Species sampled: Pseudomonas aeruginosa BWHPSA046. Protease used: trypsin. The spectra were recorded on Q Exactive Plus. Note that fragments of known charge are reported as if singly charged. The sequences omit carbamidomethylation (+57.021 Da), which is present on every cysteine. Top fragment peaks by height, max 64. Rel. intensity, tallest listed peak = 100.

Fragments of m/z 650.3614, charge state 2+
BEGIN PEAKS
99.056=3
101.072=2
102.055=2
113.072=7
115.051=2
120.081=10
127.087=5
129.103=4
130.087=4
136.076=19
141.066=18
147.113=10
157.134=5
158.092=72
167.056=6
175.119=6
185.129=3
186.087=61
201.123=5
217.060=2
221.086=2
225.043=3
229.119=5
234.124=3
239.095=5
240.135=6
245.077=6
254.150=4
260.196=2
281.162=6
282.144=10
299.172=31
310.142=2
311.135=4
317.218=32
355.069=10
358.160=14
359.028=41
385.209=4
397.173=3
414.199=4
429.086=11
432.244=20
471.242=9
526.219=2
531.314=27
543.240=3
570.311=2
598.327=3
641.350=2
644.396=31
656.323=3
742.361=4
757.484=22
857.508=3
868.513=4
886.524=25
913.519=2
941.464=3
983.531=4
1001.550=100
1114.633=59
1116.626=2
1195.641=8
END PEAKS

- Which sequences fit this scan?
  NALDELIVDGIK
Estimated confidence: very strong

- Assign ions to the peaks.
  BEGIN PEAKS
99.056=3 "?"
101.072=2 "?"
102.055=2 "immonium E"
113.072=7 "?"
115.051=2 "?"
120.081=10 "?"
127.087=5 "?"
129.103=4 "y1-H2O"
130.087=4 "y1-NH3"
136.076=19 "?"
141.066=18 "?"
147.113=10 "y1"
157.134=5 "int. AL-CO"
158.092=72 "a2"
167.056=6 "?"
175.119=6 "?"
185.129=3 "int. AL"
186.087=61 "b2"
201.123=5 "int. LD-CO"
217.060=2 "?"
221.086=2 "?"
225.043=3 "?"
229.119=5 "int. LD"
234.124=3 "?"
239.095=5 "?"
240.135=6 "?"
245.077=6 "int. DE"
254.150=4 "?"
260.196=2 "y2"
281.162=6 "b3-H2O"
282.144=10 "b3-NH3"
299.172=31 "b3"
310.142=2 "?"
311.135=4 "?"
317.218=32 "y3"
355.069=10 "?"
358.160=14 "int. LDE"
359.028=41 "?"
385.209=4 "int. IVDG"
397.173=3 "b4-NH3"
414.199=4 "b4"
429.086=11 "?"
432.244=20 "y4"
471.242=9 "int. LDEL"
526.219=2 "?"
531.314=27 "y5"
543.240=3 "b5"
570.311=2 "?"
598.327=3 "?"
641.350=2 "parent-H2O++"
644.396=31 "y6"
656.323=3 "b6"
742.361=4 "?"
757.484=22 "y7"
857.508=3 "?"
868.513=4 "y8-H2O"
886.524=25 "y8"
913.519=2 "?"
941.464=3 "?"
983.531=4 "y9-H2O"
1001.550=100 "y9"
1114.633=59 "y10"
1116.626=2 "?"
1195.641=8 "?"
END PEAKS

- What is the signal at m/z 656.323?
  At m/z 656.323 the ion is b6, which denotes the first 6 residues (NALDEL), charge 1+.